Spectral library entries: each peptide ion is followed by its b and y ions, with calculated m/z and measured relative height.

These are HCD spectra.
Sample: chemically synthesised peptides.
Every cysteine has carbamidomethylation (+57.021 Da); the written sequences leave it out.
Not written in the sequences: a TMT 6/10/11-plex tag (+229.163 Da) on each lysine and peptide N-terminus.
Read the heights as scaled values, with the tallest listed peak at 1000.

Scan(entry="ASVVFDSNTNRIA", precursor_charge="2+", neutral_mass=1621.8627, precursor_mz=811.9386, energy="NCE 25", mass_to_charge=np.array([710.8727,767.4148,775.4057,848.4716]), rel=np.array([667,333,1000,1000]), ann=["b11²⁺","b12²⁺","y7","b6"])

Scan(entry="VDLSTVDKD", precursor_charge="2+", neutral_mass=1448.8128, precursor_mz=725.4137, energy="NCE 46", mass_to_charge=np.array([329.2386,444.2656,491.3027,557.3496,606.3297,644.3817,705.3980,745.4293,806.4457,844.4977,893.4777,959.5247,1006.5618]), rel=np.array([210,1000,320,170,90,220,60,100,40,30,50,110,30]), ann=["b1","b2","y2","b3","y3","b4","y4","b5","y5","b6","y6","b7","y7"])

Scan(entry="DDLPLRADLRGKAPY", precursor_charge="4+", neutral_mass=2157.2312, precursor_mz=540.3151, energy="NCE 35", mass_to_charge=np.array([182.0812,279.1339,345.1971,460.2241,465.6033,470.2767,517.3214,529.3174,563.3087,567.0121,573.3082,574.8349,605.3544,610.3535,764.4504,783.4450]), rel=np.array([20,100,50,470,20,30,1000,30,650,480,150,10,40,60,20,10]), ann=["y1","y2","b1","b2","b10³⁺","b6²⁺","y7²⁺","y12³⁺","b8²⁺","y13³⁺","b3","y8²⁺","y14³⁺","y9²⁺","y5","b5"])

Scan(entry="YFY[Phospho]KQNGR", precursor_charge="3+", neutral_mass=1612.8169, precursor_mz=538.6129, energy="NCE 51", mass_to_charge=np.array([175.1190,232.1404,346.1833,393.2336,474.2419,540.3019,570.7984,783.3316]), rel=np.array([1000,300,160,810,90,480,40,80]), ann=["y1","y2","y3","b1","y4","b2","b4²⁺","b3"])

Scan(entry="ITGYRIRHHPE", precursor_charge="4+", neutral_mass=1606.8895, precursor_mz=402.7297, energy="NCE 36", mass_to_charge=np.array([148.0604,245.1132,343.2543,363.8959,409.5822,410.7476,444.3019,455.2685,467.2896,501.3234,545.3401,613.8696,633.3286,664.3867,682.3990]), rel=np.array([53,1000,147,74,147,95,32,389,21,63,253,274,63,32,21]), ann=["y1","y2","b1","b7³⁺","b8³⁺","b5²⁺","b2","b9³⁺","b6²⁺","b3","b7²⁺","b8²⁺","y10²⁺","b4","b9²⁺"])

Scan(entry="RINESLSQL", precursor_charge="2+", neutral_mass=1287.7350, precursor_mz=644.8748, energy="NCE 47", mass_to_charge=np.array([132.1019,260.1605,371.7241,386.2713,415.2401,471.7821,499.3554,515.2982,579.3275,613.3983,742.4409,829.4730,942.5570,1029.5890]), rel=np.array([296,42,690,338,1000,211,99,141,56,155,352,366,70,56]), ann=["y1","y2","b4²⁺","b1","b5²⁺","b6²⁺","b2","b7²⁺","b8²⁺","b3","b4","b5","b6","b7"])

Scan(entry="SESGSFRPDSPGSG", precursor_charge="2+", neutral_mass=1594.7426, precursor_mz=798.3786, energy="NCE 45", mass_to_charge=np.array([163.0713,220.0928,317.1456,317.2022,404.1776,446.2448,490.7536,533.2769,590.2983,596.7935,616.2573,640.3094,677.3303,772.3584,824.3987,919.4268,1006.4589,1063.4803,1150.5123,1192.5796,1279.5549]), rel=np.array([140,100,1000,520,200,540,180,260,400,420,150,30,780,30,220,50,40,40,80,20,30]), ann=["y2","y3","y4","b1","y5","b2","b7²⁺","b3","b4","b9²⁺","y7","b10²⁺","b5","y8","b6","y9","y10","y11","y12","b9","y13"])

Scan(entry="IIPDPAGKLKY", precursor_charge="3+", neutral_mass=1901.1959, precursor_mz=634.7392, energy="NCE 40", mass_to_charge=np.array([343.2543,456.3383,505.3441,533.8549,539.3391,569.3734,617.8998,625.8973,652.4232,668.4180,675.4133,723.9397,780.4817,1066.7025,1234.7924]), rel=np.array([1000,490,20,70,110,30,930,20,50,350,20,130,30,20,20]), ann=["b1","b2","y4²⁺","y5²⁺","y2","y6²⁺","y7²⁺","b8²⁺","y3","b4","y8²⁺","y9²⁺","y10²⁺","y5","y7"])

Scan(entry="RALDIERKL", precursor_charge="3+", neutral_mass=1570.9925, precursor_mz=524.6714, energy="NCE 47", mass_to_charge=np.array([132.1019,193.6393,285.6999,323.2341,343.2133,386.2713,387.7554,444.2974,457.3084,464.2767,489.3598,501.8109,542.3273,558.3529,570.3925,593.8715,685.4194,774.5035,887.5876,927.5461,1083.6472]), rel=np.array([60,150,60,240,1000,340,400,790,140,150,480,50,90,30,180,110,900,40,70,120,60]), ann=["y1","b1²⁺","b3²⁺","y3²⁺","b4²⁺","b1","y4²⁺","y5²⁺","b2","b6²⁺","y2","y6²⁺","b7²⁺","y7²⁺","b3","y8²⁺","b4","y4","y5","b6","b7"])

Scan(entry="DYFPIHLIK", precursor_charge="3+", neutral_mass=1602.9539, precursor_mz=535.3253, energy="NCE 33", mass_to_charge=np.array([345.1971,370.2550,376.2757,475.3234,489.3598,501.7660,508.2605,548.8577,558.3080,602.4438,614.8500,630.3893,655.3289,739.5027,752.3817,852.5869,865.4657,1002.5247]), rel=np.array([40,590,410,50,1000,800,150,10,200,820,30,10,590,230,140,30,790,10]), ann=["b1","y4²⁺","y1","y6²⁺","y2","b6²⁺","b2","y7²⁺","b7²⁺","y3","b8²⁺","y8²⁺","b3","y4","b4","y5","b5","b6"])

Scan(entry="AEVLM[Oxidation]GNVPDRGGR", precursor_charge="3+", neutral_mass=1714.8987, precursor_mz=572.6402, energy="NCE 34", mass_to_charge=np.array([175.1190,223.1351,289.1619,301.2073,329.1750,378.7092,430.2499,435.7307,445.2630,464.2414,529.3184,642.4024,643.8353,657.3427,708.3566,771.4008,789.4378,960.5022]), rel=np.array([121,1000,91,61,182,61,121,30,91,91,273,333,61,121,30,61,30,30]), ann=["y1","y4²⁺","y3","b1","y6²⁺","y7²⁺","b2","y8²⁺","y4","y9²⁺","b3","b4","y12²⁺","y6","y13²⁺","b13²⁺","b5","b7"])